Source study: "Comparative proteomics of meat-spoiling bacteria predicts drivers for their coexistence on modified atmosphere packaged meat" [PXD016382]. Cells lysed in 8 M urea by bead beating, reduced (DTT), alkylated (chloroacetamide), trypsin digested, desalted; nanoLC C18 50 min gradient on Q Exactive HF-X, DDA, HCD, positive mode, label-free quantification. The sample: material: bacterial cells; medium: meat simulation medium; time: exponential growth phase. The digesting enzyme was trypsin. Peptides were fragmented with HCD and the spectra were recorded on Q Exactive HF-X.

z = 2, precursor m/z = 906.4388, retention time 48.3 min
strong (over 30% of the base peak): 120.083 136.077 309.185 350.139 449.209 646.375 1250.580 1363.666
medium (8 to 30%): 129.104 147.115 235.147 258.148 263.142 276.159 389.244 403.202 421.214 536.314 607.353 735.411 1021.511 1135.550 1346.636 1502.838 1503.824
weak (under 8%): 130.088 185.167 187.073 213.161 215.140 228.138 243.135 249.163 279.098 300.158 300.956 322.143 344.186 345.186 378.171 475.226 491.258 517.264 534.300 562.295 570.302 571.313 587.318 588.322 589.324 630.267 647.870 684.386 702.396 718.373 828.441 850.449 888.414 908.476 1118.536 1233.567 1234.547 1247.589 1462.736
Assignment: ADYVLDNNGDQAFLEK
Estimated confidence: 0.99
Mods: none; Chemical formula: C79H118N20O29; Backbone bonds with an ion: 13 of 15; Taxon: Leuconostoc gasicomitatum
Ion assignments: 350.139 = b3; 136.077 = immonium Y; 1250.580 = y11; 1363.666 = y12; 449.209 = b4; 120.083 = immonium F; 389.244 = y3; 1135.550 = y10; 421.214 = a4; 536.314 = y4; 276.159 = y2; 147.115 = y1; 235.147 = internal YV-CO; 1021.511 = y9; 607.353 = y5; 258.148 = y2-H2O; 263.142 = internal YV; 735.411 = y6; 129.104 = y1-H2O; 1346.636 = y12-NH3; 562.295 = b5; 378.171 = internal DYV; 130.088 = y1-NH3; 187.073 = b2; 534.300 = a5; 322.143 = a3; 1462.736 = y13; 850.449 = y7; 185.167 = internal VL-CO; 491.258 = internal DYVL; 243.135 = internal LE; 213.161 = internal VL; 215.140 = internal LE-CO